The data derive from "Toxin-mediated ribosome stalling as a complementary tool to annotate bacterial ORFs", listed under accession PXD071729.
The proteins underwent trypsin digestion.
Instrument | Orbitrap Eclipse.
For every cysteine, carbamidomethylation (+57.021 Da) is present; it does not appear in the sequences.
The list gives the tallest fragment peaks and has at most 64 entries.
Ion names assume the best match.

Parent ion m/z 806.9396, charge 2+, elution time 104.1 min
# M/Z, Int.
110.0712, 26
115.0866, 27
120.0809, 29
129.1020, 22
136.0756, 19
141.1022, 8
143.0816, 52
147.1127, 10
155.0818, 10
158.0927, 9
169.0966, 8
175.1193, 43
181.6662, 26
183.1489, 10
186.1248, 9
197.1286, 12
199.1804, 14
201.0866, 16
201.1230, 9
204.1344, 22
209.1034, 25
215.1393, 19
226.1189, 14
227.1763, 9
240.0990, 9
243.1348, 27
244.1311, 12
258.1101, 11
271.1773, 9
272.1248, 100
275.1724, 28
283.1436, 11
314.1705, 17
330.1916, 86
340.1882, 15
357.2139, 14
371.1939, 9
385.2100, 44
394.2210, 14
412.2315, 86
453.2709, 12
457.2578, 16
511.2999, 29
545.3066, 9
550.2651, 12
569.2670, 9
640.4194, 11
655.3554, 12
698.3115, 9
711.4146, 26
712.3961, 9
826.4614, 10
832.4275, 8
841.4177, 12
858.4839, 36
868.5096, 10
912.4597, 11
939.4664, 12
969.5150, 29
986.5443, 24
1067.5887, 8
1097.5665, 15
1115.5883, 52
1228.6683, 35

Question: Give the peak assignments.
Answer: 272.12 b3 | 412.23 y4 | 143.08 b2 | 1115.59 y10 | 385.21 b4 | 858.48 y8 | 1228.67 y11 | 511.30 y5 | 969.52 y9-17 | 120.08 immonium F | 275.17 y3 | 243.13 int. EL | 115.09 a2 | 110.07 immonium H | 711.41 y7 | 209.10 int. HA | 986.54 y9 | 129.10 y1-18 | 204.13 y2 | 215.14 int. EL-28 | 314.17 int. AEL | 201.09 int. AE | 1097.57 y10-18 | 357.21 a4 | 199.18 int. LL-28 | 394.22 y4-18 | 244.13 a3 | 258.11 int. EQ | 147.11 y1 | 371.19 int. LEQ | 186.12 y2-18 | 201.12 int. SL | 227.18 int. LL | 240.10 int. EQ-18

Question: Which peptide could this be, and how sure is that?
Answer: AAELLEQFSLVHAGK [very strong]

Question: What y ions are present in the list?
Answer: y1, y2, y3, y4, y5, y7, y8, y9, y10 and y11.